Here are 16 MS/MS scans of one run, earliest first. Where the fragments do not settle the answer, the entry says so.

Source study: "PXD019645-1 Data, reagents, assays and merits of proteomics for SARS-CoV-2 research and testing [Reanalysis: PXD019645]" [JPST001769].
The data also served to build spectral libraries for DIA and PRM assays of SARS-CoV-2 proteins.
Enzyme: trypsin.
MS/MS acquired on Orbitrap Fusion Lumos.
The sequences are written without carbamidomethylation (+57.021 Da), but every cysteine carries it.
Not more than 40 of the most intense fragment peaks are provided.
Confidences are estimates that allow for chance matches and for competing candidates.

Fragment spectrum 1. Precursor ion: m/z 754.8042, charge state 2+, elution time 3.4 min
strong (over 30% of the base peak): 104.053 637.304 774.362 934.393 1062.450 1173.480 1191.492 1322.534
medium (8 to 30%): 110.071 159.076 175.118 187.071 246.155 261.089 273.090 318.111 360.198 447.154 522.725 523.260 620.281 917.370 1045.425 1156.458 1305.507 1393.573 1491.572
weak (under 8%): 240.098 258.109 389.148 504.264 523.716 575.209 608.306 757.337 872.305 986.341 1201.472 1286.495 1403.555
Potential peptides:
  DAMEQCHNYNAR: 99%
Peak identities:
175.12 y1
246.16 y2
360.20 y3
523.26 y4
637.30 y5
774.36 y6
934.39 y7
1062.45 y8
1191.49 y9
1322.53 y10
1393.57 y11
187.07 b2
318.11 b3
447.15 b4
575.21 b5
872.31 b7
986.34 b8
620.28 y5-NH3
757.34 y6-NH3
917.37 y7-NH3
1045.43 y8-NH3
1173.48 y9-H2O
1305.51 y10-NH3
159.08 a2
240.10 EQ-H2O internal
258.11 EQ internal
261.09 ME internal
389.15 MEQ internal
104.05 immonium M
110.07 immonium H

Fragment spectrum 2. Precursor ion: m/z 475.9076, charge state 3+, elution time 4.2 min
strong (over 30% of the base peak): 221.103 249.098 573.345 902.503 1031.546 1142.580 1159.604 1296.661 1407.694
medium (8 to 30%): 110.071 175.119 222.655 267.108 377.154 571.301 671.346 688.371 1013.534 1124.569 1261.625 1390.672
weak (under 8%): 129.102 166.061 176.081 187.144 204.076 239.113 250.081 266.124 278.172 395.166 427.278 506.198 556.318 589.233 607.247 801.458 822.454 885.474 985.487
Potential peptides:
  EHQETIDELRR: 99%
Peak identities:
175.12 y1
222.66 y3^2+
573.35 y4
688.37 y5
801.46 y6
902.50 y7
1031.55 y8
1159.60 y9
1296.66 y10
267.11 b2
395.17 b3
427.28 y3-NH3
556.32 y4-NH3
278.17 y4-H2O^2+
671.35 y5-NH3
885.47 y7-NH3
1013.53 y8-H2O
1142.58 y9-NH3
571.30 y9-H2O^2+
249.10 b2-H2O
377.15 b3-H2O
506.20 b4-H2O
607.25 b5-H2O
239.11 a2
266.12 HQ internal
110.07 immonium H

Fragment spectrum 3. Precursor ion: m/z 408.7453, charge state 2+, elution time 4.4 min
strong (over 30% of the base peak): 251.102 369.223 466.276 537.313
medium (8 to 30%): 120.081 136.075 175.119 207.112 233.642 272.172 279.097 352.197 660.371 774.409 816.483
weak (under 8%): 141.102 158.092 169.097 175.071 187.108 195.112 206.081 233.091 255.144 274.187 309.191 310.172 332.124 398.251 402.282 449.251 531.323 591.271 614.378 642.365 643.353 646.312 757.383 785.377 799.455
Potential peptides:
  RPPPPPR: 75%
  PPRPPPR: 25%
The fragments do not clearly separate these candidates.
Peak identities, taking the likeliest candidate:
175.12 y1
272.17 y2
369.22 y3
466.28 y4
233.64 y4^2+
642.37 b6
158.09 y1-NH3
255.14 y2-NH3
352.20 y3-NH3
449.25 y4-NH3
643.35 y6-NH3
614.38 a6
816.48 prec

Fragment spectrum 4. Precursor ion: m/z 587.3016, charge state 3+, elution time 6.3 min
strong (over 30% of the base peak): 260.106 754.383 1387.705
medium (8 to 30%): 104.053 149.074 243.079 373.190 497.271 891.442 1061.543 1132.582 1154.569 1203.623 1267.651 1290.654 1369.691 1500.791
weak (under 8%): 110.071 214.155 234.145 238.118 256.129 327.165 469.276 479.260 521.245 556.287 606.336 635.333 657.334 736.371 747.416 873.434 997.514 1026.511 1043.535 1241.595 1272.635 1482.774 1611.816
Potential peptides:
  MQLPSAAGLHPTGHQSK: 99%
Peak identities:
234.15 y2
556.29 y5
657.33 y6
754.38 y7
891.44 y8
1061.54 y10
1132.58 y11
1203.62 y12
1290.65 y13
1387.71 y14
1500.79 y15
260.11 b2
373.19 b3
736.37 y7-H2O
873.43 y8-H2O
1043.54 y10-H2O
1272.64 y13-H2O
1369.69 y14-H2O
1482.77 y15-H2O
1611.82 y16-NH3
243.08 b2-NH3
238.12 PSA-H2O internal
256.13 PSA internal
327.17 PSAA internal
497.27 PSAAGL internal
521.25 PTGHQ internal
104.05 immonium M
110.07 immonium H

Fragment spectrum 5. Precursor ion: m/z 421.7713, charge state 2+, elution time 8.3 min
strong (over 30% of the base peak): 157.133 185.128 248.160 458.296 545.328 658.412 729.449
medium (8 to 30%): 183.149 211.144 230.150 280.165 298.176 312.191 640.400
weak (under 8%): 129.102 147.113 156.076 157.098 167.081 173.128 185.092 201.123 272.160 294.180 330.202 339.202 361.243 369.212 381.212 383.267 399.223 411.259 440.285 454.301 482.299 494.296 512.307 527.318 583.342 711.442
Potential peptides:
  IALSPITK: 99%
Peak identities:
147.11 y1
248.16 y2
361.24 y3
458.30 y4
545.33 y5
658.41 y6
729.45 y7
185.13 b2
482.30 b5
129.10 y1-H2O
230.15 y2-H2O
440.29 y4-H2O
527.32 y5-H2O
640.40 y6-H2O
711.44 y7-H2O
157.13 a2
454.30 a5
157.10 SP-CO internal
167.08 SP-H2O internal
173.13 LS-CO internal
183.15 PI-CO internal
185.09 SP internal
201.12 LS internal
211.14 PI internal
272.16 ALS internal
280.17 LSP-H2O internal
294.18 PIT-H2O internal
298.18 LSP internal
312.19 PIT internal
369.21 ALSP internal
399.22 SPIT internal
411.26 LSPI internal

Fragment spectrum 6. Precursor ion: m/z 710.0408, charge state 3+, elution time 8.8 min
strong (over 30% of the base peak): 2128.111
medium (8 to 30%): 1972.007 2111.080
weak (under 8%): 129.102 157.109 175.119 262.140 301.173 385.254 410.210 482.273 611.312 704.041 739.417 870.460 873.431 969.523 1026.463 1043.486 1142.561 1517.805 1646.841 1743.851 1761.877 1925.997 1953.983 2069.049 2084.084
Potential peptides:
  RPLDEFNNGVVMTNRPLR: 90%
Peak identities:
175.12 y1
385.25 y3
1517.81 y13
1646.84 y14
1761.88 y15
1972.01 y17
482.27 b4
611.31 b5
1043.49 b9
1142.56 b10
1743.85 b15
1953.98 b17
157.11 y1-H2O
739.42 y6-NH3
870.46 y7-NH3
969.52 y8-NH3
1026.46 b9-NH3
1926.00 a17
704.04 prec-H2O^3+
2128.11 prec

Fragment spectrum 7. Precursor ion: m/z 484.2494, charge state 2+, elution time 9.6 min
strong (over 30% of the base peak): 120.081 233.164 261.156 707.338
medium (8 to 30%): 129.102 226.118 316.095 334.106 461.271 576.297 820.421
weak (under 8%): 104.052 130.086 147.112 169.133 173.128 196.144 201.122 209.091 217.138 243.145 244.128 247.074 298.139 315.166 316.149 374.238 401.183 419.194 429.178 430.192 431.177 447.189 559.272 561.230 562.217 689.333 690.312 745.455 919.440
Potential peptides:
  FIMDSLNK: 99%
Peak identities:
147.11 y1
374.24 y3
461.27 y4
576.30 y5
820.42 y7
261.16 b2
707.34 b6
129.10 y1-H2O
130.09 y1-NH3
243.15 y2-H2O
244.13 y2-NH3
559.27 y5-NH3
690.31 y6-NH3
689.33 b6-H2O
233.16 a2
173.13 SL-CO internal
201.12 SL internal
247.07 MD internal
298.14 DSL-H2O internal
315.17 SLN internal
316.10 MDS-H2O internal
316.15 DSL internal
334.11 MDS internal
430.19 DSLN internal
447.19 IMDS internal
104.05 immonium M
120.08 immonium F

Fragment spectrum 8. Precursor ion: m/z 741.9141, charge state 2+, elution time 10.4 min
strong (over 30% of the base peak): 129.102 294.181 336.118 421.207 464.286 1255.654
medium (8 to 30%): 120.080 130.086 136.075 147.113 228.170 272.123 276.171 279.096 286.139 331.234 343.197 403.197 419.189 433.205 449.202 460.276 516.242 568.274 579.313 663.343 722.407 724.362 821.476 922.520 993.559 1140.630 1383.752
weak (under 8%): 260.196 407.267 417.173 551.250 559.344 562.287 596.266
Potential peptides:
  VKDFATVYVEAIK: 99%
Peak identities:
147.11 y1
260.20 y2
331.23 y3
460.28 y4
559.34 y5
722.41 y6
821.48 y7
922.52 y8
993.56 y9
1140.63 y10
1255.65 y11
1383.75 y12
228.17 b2
343.20 b3
129.10 y1-H2O
130.09 y1-NH3
120.08 immonium F
136.08 immonium Y

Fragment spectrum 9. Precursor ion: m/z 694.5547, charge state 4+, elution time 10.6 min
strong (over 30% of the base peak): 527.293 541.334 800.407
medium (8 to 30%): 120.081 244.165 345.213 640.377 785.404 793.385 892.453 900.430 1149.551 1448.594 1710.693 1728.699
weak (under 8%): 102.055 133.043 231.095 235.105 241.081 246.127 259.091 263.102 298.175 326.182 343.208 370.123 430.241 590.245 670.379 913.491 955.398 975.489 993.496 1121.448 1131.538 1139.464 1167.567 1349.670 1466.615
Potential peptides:
  EEEEEKPHMPTEFDFDDEPVTPK: 90%
Peak identities:
244.17 y2
345.21 y3
541.33 y5
670.38 y6
785.40 y7
900.43 y8
259.09 b2
1139.46 b9
1466.62 b12
1728.70 b14
241.08 b2-H2O
370.12 b3-H2O
1121.45 b9-H2O
1448.59 b12-H2O
1710.69 b14-H2O
102.06 a1
231.10 a2
235.11 FD-CO internal
263.10 FD internal
298.18 PVT internal
590.25 PTEFD internal
120.08 immonium F

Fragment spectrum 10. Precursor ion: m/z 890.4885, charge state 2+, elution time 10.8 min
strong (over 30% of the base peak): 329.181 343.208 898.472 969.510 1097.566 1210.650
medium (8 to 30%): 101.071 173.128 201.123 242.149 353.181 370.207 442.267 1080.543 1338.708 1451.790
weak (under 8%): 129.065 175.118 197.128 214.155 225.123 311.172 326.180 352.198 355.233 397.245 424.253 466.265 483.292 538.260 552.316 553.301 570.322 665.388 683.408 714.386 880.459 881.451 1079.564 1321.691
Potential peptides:
  SLQLQLQAPSGNTVPAR: 99%
Peak identities:
175.12 y1
343.21 y3
714.39 y7
898.47 y9
969.51 y10
1097.57 y11
1210.65 y12
1451.79 y14
201.12 b2
329.18 b3
442.27 b4
570.32 b5
683.41 b6
1338.71 b13
326.18 y3-NH3
880.46 y9-H2O
881.45 y9-NH3
1079.56 y11-H2O
1080.54 y11-NH3
311.17 b3-H2O
424.25 b4-H2O
552.32 b5-H2O
553.30 b5-NH3
173.13 a2
197.13 VP internal
214.16 LQ-CO internal
242.15 LQ internal
355.23 LQL internal
370.21 QLQ internal
483.29 LQLQ internal
101.07 immonium Q

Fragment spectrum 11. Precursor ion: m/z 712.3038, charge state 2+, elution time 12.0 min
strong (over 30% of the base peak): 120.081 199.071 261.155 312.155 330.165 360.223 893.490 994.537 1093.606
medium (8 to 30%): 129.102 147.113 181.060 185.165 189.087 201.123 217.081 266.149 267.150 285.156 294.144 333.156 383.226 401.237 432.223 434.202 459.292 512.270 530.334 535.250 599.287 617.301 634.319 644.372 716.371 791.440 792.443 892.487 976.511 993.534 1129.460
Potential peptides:
  FFSGEWSEFCK: 60%
  anything else: 40%
Peak identities:
147.11 y1
1129.46 y9
129.10 y1-H2O
267.15 a2
120.08 immonium F

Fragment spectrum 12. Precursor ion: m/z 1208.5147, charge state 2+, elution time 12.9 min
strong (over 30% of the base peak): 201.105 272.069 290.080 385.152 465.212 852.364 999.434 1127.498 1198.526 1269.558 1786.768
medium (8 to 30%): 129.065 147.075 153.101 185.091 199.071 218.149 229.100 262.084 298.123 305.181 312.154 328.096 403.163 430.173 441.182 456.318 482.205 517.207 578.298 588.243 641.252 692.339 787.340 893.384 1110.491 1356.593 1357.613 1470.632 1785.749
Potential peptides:
  ECLPMPSMNSAAQFCNICSAK: 99%
Peak identities:
218.15 y2
305.18 y3
465.21 y4
578.30 y5
692.34 y6
852.36 y7
999.43 y8
1127.50 y9
1198.53 y10
1269.56 y11
1356.59 y12
1470.63 y13
1785.75 y16
893.38 y16^2+
290.08 b2
403.16 b3
272.07 b2-H2O
385.15 b3-H2O
482.21 b4-H2O
262.08 a2
185.09 PS internal
201.11 PM-CO internal
229.10 PM internal
430.17 PSMN internal
517.21 PSMNS internal
588.24 PSMNSA internal

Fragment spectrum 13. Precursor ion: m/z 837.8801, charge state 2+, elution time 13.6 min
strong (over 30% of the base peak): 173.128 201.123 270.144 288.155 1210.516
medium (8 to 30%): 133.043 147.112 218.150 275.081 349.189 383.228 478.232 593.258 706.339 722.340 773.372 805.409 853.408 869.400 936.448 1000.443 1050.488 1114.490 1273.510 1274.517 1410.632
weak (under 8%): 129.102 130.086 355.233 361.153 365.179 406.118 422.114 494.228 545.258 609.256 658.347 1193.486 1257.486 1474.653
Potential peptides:
  SLSLCNM(ox)FLDEMAK: 95%
Peak identities:
147.11 y1
218.15 y2
349.19 y3
478.23 y4
593.26 y5
706.34 y6
853.41 y7
1000.44 y8
1114.49 y9
1274.52 y10
201.12 b2
288.16 b3
129.10 y1-H2O
130.09 y1-NH3
936.45 y8-CH4SO
1050.49 y9-CH4SO
1210.52 y10-CH4SO
1257.49 y10-NH3
1410.63 y12-CH4SO
270.14 b3-H2O
383.23 b4-H2O
173.13 a2
275.08 CN internal
361.15 SLC internal
422.11 CNM(ox) internal
133.04 immonium C(cam)

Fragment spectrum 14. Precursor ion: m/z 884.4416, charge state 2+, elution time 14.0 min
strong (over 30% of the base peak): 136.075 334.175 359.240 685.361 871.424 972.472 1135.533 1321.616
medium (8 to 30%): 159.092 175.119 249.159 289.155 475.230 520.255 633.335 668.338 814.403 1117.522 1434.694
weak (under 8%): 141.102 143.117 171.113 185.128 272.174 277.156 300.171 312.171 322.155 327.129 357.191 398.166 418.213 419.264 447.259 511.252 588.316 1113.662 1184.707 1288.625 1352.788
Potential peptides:
  GLYLWYTGEPNDALR: 99%
Peak identities:
175.12 y1
359.24 y3
685.36 y6
814.40 y7
871.42 y8
972.47 y9
1135.53 y10
1321.62 y11
1434.69 y12
171.11 b2
334.18 b3
447.26 b4
633.34 b5
668.34 y6-NH3
1117.52 y10-H2O
143.12 a2
419.26 a4
185.13 AL internal
249.16 LY-CO internal
272.17 LW-CO internal
277.16 LY internal
300.17 LW internal
327.13 PND internal
398.17 GEPN internal
511.25 PNDAL internal
136.08 immonium Y
159.09 immonium W

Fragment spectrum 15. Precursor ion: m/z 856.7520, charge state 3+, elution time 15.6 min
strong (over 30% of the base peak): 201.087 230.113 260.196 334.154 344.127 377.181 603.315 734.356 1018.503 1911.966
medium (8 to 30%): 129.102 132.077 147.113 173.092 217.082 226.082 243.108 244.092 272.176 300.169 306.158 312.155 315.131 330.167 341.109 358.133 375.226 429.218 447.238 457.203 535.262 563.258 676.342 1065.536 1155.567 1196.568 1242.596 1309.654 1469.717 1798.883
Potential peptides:
  AENQDVISEILNSHGNIMPMDIK: 99%
Peak identities:
147.11 y1
260.20 y2
375.23 y3
603.32 y5
734.36 y6
1018.50 y9
1155.57 y10
1242.60 y11
1469.72 y13
1798.88 y16
1911.97 y17
201.09 b2
315.13 b3
129.10 y1-H2O
173.09 a2
217.08 SE internal
226.08 EN-H2O internal
243.11 NQ internal
244.09 EN internal
312.16 ISE-H2O internal
330.17 ISE internal
344.13 PMD internal
358.13 NQD internal
457.20 NQDV internal

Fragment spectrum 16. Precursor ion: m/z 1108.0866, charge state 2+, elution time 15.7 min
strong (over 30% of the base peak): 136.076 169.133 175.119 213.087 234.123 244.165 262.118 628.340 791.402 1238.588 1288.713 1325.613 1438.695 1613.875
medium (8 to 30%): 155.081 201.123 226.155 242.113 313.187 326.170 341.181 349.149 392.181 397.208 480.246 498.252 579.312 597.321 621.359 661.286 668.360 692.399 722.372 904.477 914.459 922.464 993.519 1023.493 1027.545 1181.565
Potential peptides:
  NFSGPVPDLPEGITVAYTIPK: 90%
Peak identities:
244.17 y2
621.36 y5
692.40 y6
1288.71 y12
1613.88 y15
262.12 b2
349.15 b3
226.16 y2-H2O
234.12 a2
242.11 SGP internal
326.17 PDL internal
341.18 SGPV internal
397.21 LPEG internal
498.25 PEGIT internal
597.32 PEGITV internal
136.08 immonium Y